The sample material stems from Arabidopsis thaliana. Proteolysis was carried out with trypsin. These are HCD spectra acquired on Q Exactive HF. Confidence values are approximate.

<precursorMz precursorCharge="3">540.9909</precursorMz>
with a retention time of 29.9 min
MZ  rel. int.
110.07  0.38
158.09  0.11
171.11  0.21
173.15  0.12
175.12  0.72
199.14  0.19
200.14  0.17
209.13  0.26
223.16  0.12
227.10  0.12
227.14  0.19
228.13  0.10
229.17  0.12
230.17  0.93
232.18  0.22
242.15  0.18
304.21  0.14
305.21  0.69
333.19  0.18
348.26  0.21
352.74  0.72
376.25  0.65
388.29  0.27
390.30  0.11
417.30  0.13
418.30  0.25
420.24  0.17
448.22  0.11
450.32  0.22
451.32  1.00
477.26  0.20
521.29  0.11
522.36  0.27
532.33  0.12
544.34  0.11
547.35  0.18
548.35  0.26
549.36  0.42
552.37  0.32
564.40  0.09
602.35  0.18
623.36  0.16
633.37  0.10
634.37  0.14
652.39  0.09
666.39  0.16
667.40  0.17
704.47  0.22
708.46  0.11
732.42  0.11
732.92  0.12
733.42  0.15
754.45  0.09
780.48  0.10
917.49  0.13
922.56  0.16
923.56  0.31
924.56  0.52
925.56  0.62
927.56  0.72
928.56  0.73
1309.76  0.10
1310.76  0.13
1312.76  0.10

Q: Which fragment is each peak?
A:
  158.09 y1-NH3+
  175.12 y1+
  304.21 y2++
  305.21 cleaved tag
  348.26 a1+
  352.74 y3++
  376.25 b1+
  602.35 b3+
  623.36 y8++
  704.47 y3+
  917.49 b6+

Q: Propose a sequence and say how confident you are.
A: (+304.21)-APEVTDPK(+304.21)R
Assignment confidence: 0.98
Runners-up: -

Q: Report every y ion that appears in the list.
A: y1, y2, y3 and y8.

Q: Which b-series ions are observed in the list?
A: b1, b3 and b6.

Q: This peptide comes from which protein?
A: Probable inactive receptor kinase At1g48480 (RKL1, Q9LP77), residues 536 to 544 (shared; other genes: 1).

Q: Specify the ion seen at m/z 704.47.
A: Ion y3+ is the peak at m/z 704.47: the last 3 residues (PKR), charge 1+.